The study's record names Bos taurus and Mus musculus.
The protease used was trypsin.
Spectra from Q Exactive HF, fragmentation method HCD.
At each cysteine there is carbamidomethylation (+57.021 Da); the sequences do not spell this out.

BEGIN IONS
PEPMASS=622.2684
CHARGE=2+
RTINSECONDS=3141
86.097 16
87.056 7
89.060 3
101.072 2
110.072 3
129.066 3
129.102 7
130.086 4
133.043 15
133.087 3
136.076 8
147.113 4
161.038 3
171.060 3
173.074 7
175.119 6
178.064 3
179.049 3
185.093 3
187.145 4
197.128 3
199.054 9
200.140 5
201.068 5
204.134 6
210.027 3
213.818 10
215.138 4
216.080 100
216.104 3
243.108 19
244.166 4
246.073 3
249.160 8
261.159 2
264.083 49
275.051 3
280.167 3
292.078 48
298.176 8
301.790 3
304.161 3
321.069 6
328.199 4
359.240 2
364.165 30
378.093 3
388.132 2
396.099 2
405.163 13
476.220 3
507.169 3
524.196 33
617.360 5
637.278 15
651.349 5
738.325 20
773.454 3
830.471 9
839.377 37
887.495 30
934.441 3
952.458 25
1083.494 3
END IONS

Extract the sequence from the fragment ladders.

Neutral precursor mass: 1242.522 Da, from m/z 622.2684 at charge 2+.

y series, C-terminal residue first, counted from water plus a proton (19.018):
y1 147.113: +128.095 = K
y2 204.134: +57.021 = G
y3 364.165: +160.031 = C(+57.02)
y4 524.196: +160.031 = C(+57.02)
y5 637.278: +113.082 = L/I
y6 738.325: +101.047 = T
y7 839.377: +101.052 = T
y8 952.458: +113.081 = L/I
y9 1083.494: +131.036 = M
Difference between MH+ and the last y ion: 160.04 = C(+57.02)

b series, reading in from the N-terminus, initial value a proton (1.007):
b2 292.078: +291.071 = a gap that fits C(+57.02) + M (order open)
b3 405.163: +113.085 = L/I

We match the spectrum to CMLTTLCCGK, calculated mass 1242.523 Da. Telling L from I takes more than these masses.

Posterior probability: 0.99
Assigned peaks: 264.083 -> a2, 292.078 -> b2, 839.377 -> y7, 524.196 -> y4, 364.165 -> y3, 952.458 -> y8, 738.325 -> y6, 86.097 -> immonium L/I, 637.278 -> y5, 133.043 -> a1, 405.163 -> b3, 129.102 -> y1-H2O, 204.134 -> y2, 321.069 -> int CC, 130.086 -> y1-NH3, 147.113 -> y1, 215.138 -> int LT, 187.145 -> int LT-CO, 476.220 -> int TTLC, 197.128 -> int LT-H2O, 507.169 -> y4-NH3, 1083.494 -> y9, 378.093 -> int CCG, 934.441 -> y8-H2O